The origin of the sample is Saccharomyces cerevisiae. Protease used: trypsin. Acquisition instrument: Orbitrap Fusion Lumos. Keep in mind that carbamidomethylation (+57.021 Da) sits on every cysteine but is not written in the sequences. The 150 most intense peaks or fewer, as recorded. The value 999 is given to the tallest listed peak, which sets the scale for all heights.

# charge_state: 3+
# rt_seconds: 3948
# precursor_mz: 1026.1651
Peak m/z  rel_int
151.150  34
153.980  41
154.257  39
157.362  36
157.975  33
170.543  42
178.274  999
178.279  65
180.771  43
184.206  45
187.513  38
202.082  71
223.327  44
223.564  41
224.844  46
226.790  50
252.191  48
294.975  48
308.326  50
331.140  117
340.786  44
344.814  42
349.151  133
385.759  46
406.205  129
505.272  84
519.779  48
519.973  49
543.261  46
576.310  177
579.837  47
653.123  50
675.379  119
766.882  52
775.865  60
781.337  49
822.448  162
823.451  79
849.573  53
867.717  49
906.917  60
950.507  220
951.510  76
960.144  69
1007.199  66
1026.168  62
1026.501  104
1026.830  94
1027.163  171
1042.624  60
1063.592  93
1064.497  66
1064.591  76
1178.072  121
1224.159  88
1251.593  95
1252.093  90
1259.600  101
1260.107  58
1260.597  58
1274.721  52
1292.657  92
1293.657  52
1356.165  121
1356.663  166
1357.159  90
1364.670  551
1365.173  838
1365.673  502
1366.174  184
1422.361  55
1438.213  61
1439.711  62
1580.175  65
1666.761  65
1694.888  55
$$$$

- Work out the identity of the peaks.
  y4 406.21, y5 +V 505.27, y6 +A 576.31, y7 +V 675.38, y8 +F 822.45, y9 +Q 950.51, y10 +I 1063.59, y12 +ND 1292.66, y22^2 1178.07, y23^2 +Y 1259.60, y25^2 +PL 1364.67, y26^2 +F 1438.21, b2 +NS 202.08, b3 +F 349.15, b14^2 775.87, y25-17^2 1356.17, b3-18 331.14, prec^3 1026.17, y8 M+1 823.45, y9 M+1 951.51, prec^3 M+1 1026.50, prec^3 M+2 1026.83, prec^3 M+3 1027.16, y10 M+1 1064.59, y23^2 M+1 1260.11, y12 M+1 1293.66, y25-17^2 M+1 1356.66, y25-17^2 M+2 1357.16, y25^2 M+1 1365.17, y25^2 M+2 1365.67, y25^2 M+3 1366.17

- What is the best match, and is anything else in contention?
  NSFPLYSGRDENLGSFNDIQFVAVSSGR
Certainty: 99%
Close rivals: none

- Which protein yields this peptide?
  SCF-associated factor 1 (SAF1, P38352), residues 346 to 373.